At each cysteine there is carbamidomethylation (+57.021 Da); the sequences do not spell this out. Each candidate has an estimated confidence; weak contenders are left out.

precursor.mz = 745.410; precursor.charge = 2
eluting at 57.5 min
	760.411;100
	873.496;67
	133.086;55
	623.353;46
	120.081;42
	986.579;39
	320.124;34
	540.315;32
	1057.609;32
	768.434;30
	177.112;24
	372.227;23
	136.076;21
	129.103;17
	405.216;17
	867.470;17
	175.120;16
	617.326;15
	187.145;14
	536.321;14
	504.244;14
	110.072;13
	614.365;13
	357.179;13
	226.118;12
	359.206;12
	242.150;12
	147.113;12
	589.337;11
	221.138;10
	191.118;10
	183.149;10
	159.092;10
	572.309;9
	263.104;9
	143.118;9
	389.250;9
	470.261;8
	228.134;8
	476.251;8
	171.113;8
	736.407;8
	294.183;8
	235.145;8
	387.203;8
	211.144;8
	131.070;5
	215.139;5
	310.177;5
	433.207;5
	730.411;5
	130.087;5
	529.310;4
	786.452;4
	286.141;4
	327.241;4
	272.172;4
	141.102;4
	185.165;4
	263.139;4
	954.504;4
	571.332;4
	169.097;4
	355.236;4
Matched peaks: immonium H 110.072; immonium F 120.081; internal GL-CO 143.118; internal GL 171.113; y1 175.120; internal TI-CO 187.145; internal TI 215.139; internal GLA 242.150; b2 263.104; internal DGL 286.141; b3 320.124; internal GLAL 355.236; internal DGLA 357.179; y3-NH3 372.227; y3 389.250; a4 405.216; b4 433.207; a5 476.251; b5 504.244; y9++ 529.310; y4 536.321; a6 589.337; y11++ 614.365; b6 617.326; y5 623.353; b7 730.411; parent-H2O++ 736.407; y6 760.411; b8 867.470; y7 873.496; b9 954.504; y8 986.579; y9 1057.609
Leading candidate: FDGLALLHSFTIR
Conf.: 0.99
Chemical formula: C70H108N18O18; Calculated mass: 1488.8089 Da; Explained intensity: 64%; Protein match: Beta,beta-carotene 15,15'-dioxygenase (BCO1, Q9HAY6); Location: 51-63; Organism: Homo sapiens; Order taken from the database: F1-D2, T11-I12

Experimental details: The sample was prepared from Homo sapiens. Fragmentation by HCD.